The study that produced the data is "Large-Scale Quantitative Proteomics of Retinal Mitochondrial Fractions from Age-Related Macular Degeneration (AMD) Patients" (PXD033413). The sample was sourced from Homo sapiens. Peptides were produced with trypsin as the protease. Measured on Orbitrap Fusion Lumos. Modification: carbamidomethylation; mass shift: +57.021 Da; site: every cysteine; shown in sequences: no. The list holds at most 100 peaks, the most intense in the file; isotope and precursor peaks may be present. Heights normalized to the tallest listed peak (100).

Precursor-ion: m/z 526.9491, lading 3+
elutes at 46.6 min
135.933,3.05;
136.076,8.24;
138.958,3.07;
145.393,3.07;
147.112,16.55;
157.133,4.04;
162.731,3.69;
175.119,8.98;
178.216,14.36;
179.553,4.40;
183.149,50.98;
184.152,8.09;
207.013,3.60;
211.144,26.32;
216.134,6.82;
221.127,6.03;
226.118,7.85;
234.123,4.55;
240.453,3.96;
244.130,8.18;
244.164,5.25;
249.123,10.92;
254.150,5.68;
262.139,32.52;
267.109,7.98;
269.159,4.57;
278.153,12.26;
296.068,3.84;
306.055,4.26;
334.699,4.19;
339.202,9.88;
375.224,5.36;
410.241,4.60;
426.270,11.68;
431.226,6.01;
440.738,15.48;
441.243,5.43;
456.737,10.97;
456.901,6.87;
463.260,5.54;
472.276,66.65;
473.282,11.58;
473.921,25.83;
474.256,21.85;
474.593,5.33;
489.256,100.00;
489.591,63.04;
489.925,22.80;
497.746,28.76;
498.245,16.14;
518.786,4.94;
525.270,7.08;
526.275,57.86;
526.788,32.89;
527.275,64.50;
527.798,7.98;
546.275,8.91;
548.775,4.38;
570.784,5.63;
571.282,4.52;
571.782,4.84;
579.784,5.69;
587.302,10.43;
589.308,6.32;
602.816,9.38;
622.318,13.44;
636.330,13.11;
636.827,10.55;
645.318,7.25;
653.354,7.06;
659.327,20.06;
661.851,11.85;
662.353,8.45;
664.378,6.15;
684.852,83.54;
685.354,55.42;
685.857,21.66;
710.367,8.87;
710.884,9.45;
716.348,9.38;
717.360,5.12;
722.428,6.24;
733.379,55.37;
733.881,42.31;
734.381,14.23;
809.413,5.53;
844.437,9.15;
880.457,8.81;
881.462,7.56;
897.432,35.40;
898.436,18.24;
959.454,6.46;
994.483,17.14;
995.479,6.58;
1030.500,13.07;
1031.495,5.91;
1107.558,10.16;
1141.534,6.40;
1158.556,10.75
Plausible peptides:
#1 IPPLQADKEDPIS[+27.9949]K (0.90)
Modifications: formylation on S13
Calculated monoisotopic mass: 1577.8301 Da
Cleavages seen: 13 of 13
From protein: Retinoid isomerohydrolase (RPE65, Q16518)
Protein's organism: Homo sapiens
Observed mass: 1577.825 Da
Ion assignments: 147.112 -> y1 | 262.139 -> y2 | 375.224 -> y3 | 472.276 -> y4 | 587.302 -> y5 | 716.348 -> y6 | 844.437 -> y7 | 959.454 -> y8 | 1030.500 -> y9 | 1158.556 -> y10 | 579.784 -> y10²⁺ | 636.330 -> y11²⁺ | 684.852 -> y12²⁺ | 456.901 -> y12³⁺ | 733.379 -> y13²⁺ | 489.256 -> y13³⁺ | 211.144 -> b2 | 1107.558 -> b10 | 602.816 -> b11²⁺ | 244.130 -> y2-H2O | 1141.534 -> y10-NH3 | 570.784 -> y10-H2O²⁺ | 183.149 -> a2 | 339.202 -> internal-PLQ | 410.241 -> internal-PLQA | 622.318 -> internal-PPLQAD | 184.152 -> a2 iso1 | 473.282 -> y4 iso1 | 489.591 -> y13³⁺ iso1 | 489.925 -> y13³⁺ iso2 | 571.282 -> y10-H2O²⁺ iso1 | 571.782 -> y10-H2O²⁺ iso2 | 636.827 -> y11²⁺ iso1 | 685.354 -> y12²⁺ iso1 | 685.857 -> y12²⁺ iso2 | 733.881 -> y13²⁺ iso1 | 734.381 -> y13²⁺ iso2 | 1031.495 -> y9 iso1